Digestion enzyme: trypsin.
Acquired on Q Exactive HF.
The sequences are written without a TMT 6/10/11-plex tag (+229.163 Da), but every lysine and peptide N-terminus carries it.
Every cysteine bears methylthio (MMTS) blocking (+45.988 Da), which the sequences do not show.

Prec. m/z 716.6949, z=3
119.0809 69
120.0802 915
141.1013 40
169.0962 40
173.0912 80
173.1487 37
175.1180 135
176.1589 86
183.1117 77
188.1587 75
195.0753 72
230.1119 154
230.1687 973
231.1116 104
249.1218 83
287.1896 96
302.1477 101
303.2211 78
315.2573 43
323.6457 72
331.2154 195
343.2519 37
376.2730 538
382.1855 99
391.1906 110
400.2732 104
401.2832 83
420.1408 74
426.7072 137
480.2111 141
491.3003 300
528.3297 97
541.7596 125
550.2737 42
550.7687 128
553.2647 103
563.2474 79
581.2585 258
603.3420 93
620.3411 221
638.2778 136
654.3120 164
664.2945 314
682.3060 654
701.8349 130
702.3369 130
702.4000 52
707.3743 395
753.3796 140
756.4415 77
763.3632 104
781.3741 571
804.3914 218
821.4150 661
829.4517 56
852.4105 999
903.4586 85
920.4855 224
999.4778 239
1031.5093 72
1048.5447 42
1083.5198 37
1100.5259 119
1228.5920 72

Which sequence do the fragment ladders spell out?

Converting the precursor at m/z 716.6949 (3+) to neutral mass gives 2147.063 Da.

y series (read from the C-terminus; start 19.018, water plus a proton):
y1 376.2730: +357.2552 = K(+229.16)
y2 491.3003: +115.0273 = D
y3 620.3411: +129.0408 = E
y4 707.3743: +87.0332 = S
y5 821.4150: +114.0407 = N
y6 920.4855: +99.0705 = V
y7 1048.5447: +128.0592 = Q
MH+ exceeds the last y ion by 1099.53, corresponding to a gap (residues unknown)

Here is the b series, read from the N-terminus and starting from a proton (1.007):
b1 331.2154: +330.2081 = T with the terminal +229.16
b2 480.2111: +148.9957 = C(+45.99)
b3 581.2585: +101.0474 = T
b4 682.3060: +101.0475 = T
b5 781.3741: +99.0681 = V
b6 852.4105: +71.0364 = A
b7 999.4778: +147.0673 = F
b8 1100.5259: +101.0481 = T
b9 1228.5920: +128.0661 = Q

Record: peptide TCTTVAFTQVNSEDK, matched; mass 2147.064 Da, calculated.

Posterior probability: 99%
Identified fragments:
* 852.4105 = b6
* 230.1687 = cleaved tag
* 120.0802 = immonium F
* 821.4150 = y5
* 682.3060 = b4
* 781.3741 = b5
* 376.2730 = y1
* 707.3743 = y4
* 664.2945 = b4-H2O
* 491.3003 = y2
* 581.2585 = b3
* 999.4778 = b7
* 920.4855 = y6
* 620.3411 = y3
* 804.3914 = y5-NH3
* 331.2154 = b1
* 654.3120 = a4
* 230.1119 = int TQ
* 480.2111 = b2
* 753.3796 = a5
* 1100.5259 = b8
* 763.3632 = b5-H2O
* 231.1116 = int FT-H2O
* 553.2647 = a3
* 903.4586 = y6-NH3
* 249.1218 = int FT
* 563.2474 = b3-H2O
* 303.2211 = a1
* 1031.5093 = y7-NH3
* 1228.5920 = b9
* 1048.5447 = y7